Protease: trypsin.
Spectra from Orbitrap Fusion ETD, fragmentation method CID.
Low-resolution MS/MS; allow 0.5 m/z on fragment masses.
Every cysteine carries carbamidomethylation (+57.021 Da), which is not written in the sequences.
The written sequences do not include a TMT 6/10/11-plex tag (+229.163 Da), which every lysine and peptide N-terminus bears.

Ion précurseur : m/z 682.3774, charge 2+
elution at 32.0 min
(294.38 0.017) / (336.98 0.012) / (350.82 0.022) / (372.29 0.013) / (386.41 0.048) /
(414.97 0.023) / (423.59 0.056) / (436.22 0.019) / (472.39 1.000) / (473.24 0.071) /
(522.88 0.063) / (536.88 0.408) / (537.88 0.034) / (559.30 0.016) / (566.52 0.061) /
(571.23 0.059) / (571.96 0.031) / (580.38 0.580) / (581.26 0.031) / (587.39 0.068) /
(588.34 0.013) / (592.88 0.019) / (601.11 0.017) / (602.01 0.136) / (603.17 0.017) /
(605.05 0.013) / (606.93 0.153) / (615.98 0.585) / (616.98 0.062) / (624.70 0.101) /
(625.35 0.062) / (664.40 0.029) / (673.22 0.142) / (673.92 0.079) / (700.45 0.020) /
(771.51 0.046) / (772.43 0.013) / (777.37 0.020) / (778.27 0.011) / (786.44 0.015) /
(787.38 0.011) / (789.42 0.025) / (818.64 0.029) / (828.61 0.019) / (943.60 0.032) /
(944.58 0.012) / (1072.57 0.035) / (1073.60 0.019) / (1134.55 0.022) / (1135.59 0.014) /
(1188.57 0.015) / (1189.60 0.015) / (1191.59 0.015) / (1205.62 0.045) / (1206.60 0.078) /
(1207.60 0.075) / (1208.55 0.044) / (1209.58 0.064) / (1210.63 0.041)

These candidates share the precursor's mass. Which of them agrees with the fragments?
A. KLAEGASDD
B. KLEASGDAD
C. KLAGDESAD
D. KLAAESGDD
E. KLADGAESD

C

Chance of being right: 99%
Ion assignments:
  472.39 b(5)++
  536.88 b(6)++
  580.38 b(7)++
  587.39 b(1)+
  588.34 b(1)+ isotope
  606.93 b(8)-H2O++
  615.98 b(8)++
  664.40 y(7)+
  673.22 p-H2O++
  700.45 b(2)+
  771.51 b(3)+
  772.43 b(3)+ isotope
  943.60 b(5)+
  944.58 b(5)+ isotope
  1072.57 b(6)+
  1073.60 b(6)+ isotope